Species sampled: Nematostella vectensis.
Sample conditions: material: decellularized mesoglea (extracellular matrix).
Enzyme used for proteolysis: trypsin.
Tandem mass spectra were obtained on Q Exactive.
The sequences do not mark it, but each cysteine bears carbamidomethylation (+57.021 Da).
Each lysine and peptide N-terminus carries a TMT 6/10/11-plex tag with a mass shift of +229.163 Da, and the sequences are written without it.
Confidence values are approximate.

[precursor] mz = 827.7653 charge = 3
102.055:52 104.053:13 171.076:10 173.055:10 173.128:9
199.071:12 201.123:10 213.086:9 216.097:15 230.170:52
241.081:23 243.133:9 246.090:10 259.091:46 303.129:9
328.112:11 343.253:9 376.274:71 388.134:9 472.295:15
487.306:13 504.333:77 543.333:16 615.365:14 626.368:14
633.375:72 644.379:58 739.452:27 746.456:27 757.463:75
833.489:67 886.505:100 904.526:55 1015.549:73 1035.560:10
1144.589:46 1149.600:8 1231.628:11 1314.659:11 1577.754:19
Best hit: LEATIEEESTNMASLEQK (0.99)
PTMs: only the fixed ones | Elemental formula: C99[13C]8H179N23[15N]2O39S | Monoisotopic mass: 2480.2722 Da | Share of listed intensity explained: 96% | Observed mass: 2480.274 Da
Assignments: 376.274 y1 | 504.333 y2 | 633.375 y3 | 746.456 y4 | 833.489 y5 | 904.526 y6 | 1035.560 y7 | 1149.600 y8 | 343.253 b1 | 472.295 b2 | 543.333 b3 | 644.379 b4 | 757.463 b5 | 886.505 b6 | 1015.549 b7 | 1144.589 b8 | 1231.628 b9 | 1577.754 b12 | 487.306 y2-NH3 | 615.365 y3-H2O | 626.368 b4-H2O | 739.452 b5-H2O | 1314.659 b10-H2O | 173.128 int SL-CO | 201.123 int SL | 216.097 int TN | 241.081 int EE-H2O | 243.133 int IE | 246.090 int NM | 259.091 int EE | 303.129 int STN | 388.134 int EEE | 102.055 imm E | 104.053 imm M | 230.170 cleaved tag